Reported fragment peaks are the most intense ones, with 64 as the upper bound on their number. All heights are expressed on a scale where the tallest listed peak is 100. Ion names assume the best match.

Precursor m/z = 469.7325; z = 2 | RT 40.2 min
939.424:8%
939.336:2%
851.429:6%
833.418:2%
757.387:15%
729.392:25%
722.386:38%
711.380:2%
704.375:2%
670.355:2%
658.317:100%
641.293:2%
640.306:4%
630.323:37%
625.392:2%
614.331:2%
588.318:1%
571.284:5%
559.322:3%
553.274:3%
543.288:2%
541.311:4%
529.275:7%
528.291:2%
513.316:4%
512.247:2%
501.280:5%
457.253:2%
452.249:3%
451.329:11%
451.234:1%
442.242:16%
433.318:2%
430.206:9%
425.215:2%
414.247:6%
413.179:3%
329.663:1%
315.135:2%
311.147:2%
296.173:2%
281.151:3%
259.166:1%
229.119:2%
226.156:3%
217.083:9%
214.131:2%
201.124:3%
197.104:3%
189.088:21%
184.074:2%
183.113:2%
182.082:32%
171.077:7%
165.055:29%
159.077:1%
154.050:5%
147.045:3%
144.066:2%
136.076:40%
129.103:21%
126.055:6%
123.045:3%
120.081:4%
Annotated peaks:
182.082 → y1
281.151 → y2
722.386 → y6
851.429 → y7
217.083 → b2
430.206 → b4
529.275 → b5
658.317 → b6
329.663 → b6²⁺
757.387 → b7
704.375 → y6-H2O
833.418 → y7-H2O
413.179 → b4-NH3
512.247 → b5-NH3
640.306 → b6-H2O
641.293 → b6-NH3
189.088 → a2
501.280 → a5
630.323 → a6
729.392 → a7
201.124 → internal VE-CO
214.131 → internal GR
229.119 → internal VE
442.242 → internal EGRV
136.076 → imm(Y)
Hits:
#1 SEGRVEVY [confident]
Formula: C40H63N11O15; Share of listed intensity explained: 70%; Backbone bonds with an ion: 6 of 7; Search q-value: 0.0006

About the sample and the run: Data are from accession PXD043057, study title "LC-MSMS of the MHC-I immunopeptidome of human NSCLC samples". The specimen is from Homo sapiens. Undigested sample; no protease applied. Instrument: orbitrap.